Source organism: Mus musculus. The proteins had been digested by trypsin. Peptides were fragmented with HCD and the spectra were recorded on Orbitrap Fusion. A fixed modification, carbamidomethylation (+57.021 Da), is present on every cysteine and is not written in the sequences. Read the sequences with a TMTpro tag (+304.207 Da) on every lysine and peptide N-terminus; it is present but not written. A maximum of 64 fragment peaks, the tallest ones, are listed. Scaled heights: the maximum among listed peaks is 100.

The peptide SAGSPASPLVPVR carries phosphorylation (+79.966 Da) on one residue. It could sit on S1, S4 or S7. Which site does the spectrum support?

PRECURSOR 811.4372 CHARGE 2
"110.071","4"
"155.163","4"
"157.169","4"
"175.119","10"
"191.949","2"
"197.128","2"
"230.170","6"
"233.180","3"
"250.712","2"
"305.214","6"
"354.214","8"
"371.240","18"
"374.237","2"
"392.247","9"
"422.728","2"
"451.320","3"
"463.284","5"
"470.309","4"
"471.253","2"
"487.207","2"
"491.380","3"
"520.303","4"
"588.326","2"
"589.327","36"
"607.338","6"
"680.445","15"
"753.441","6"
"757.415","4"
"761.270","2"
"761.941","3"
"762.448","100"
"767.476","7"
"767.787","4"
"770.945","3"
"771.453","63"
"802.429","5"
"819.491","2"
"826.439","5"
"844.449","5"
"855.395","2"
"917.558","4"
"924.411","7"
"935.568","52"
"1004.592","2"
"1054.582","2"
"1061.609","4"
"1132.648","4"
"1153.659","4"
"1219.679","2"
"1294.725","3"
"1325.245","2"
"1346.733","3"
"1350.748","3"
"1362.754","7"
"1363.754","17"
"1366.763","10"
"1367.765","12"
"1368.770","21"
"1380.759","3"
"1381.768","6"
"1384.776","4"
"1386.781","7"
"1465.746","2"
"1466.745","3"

S4 accounts for b1 at 392.247, b2 at 463.284 and b3 at 520.303, which S1 cannot do. Fits S4, not S7: y7 at 767.476, b6 at 855.395 and y9 at 935.568. The modified site is S4, giving SAGS(ph)PASPLVPVR.

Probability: 0.99
Assigned peaks: [(175.119, "y1"), (197.128, "internal VP"), (305.214, "intact tag"), (354.214, "y3-NH3"), (371.240, "y3"), (392.247, "b1"), (463.284, "b2"), (470.309, "y4"), (520.303, "b3"), (589.327, "b4-H3PO4"), (680.445, "y6"), (757.415, "b6-H3PO4"), (762.448, "p-H3PO4 2+"), (767.476, "y7"), (802.429, "p-H2O 2+"), (844.449, "b7-H3PO4"), (855.395, "b6"), (917.558, "y9-H2O"), (924.411, "b7-H2O"), (935.568, "y9"), (1004.592, "y10-H3PO4"), (1054.582, "b9-H3PO4"), (1061.609, "y11-H3PO4"), (1132.648, "y12-H3PO4"), (1153.659, "b10-H3PO4")]